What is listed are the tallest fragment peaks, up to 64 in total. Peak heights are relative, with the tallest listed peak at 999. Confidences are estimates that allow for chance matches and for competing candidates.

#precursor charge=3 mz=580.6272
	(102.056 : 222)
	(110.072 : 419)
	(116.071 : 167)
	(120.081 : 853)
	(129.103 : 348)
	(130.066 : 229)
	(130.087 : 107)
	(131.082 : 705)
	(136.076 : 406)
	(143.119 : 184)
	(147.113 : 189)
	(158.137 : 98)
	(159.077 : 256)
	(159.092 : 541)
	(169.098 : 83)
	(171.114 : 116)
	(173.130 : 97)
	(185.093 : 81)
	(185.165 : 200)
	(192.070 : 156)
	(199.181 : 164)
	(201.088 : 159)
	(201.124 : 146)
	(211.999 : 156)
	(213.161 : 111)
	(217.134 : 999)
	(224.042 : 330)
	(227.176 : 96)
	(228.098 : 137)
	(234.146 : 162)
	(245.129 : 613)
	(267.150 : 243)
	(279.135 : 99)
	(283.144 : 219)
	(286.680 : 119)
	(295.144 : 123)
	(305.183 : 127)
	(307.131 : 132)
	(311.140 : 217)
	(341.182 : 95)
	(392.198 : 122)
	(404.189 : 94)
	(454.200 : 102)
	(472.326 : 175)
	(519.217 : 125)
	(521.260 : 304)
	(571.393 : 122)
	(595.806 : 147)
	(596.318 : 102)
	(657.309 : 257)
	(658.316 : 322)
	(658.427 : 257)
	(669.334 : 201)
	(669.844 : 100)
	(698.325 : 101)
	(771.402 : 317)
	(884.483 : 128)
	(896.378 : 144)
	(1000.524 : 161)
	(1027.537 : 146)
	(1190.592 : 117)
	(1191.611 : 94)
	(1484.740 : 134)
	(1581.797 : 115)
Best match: SAPFFYE[+14.0157]ILHSEASK
Estimated probability: 90%
Mods: methylation on E7 | Molecular formula: C82H118N18O24 | Mass error: +1.8 ppm | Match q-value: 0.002 | Protein: Putative phosphatase YxeH (yxeH, P54947) | Residues: 182-196 | Neutral mass: 1738.860 Da | Residues whose order the peaks leave open: S1-A2, S11-E12
Fragment annotation: 147.113 is y1, 234.146 is y2, 305.183 is y3, 521.260 is y5, 658.316 is y6, 771.402 is y7, 884.483 is y8, 1027.537 is y9, 1190.592 is y10, 595.806 is y10 2+, 669.334 is y11 2+, 1484.740 is y12, 1581.797 is y13, 159.077 is b2, 129.103 is y1-H2O, 130.087 is y1-NH3, 131.082 is a2, 392.198 is internal-PFF, 454.200 is internal-FYE[+14.0157], 102.056 is E immonium, 110.072 is H immonium, 120.081 is F immonium, 136.076 is Y immonium

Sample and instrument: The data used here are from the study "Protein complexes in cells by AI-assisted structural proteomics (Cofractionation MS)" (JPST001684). The analysed material came from Bacillus subtilis subsp. subtilis str. 168. Recorded for this sample: strain: 168. Digestion protease: trypsin. Mass spectrometer: Q Exactive.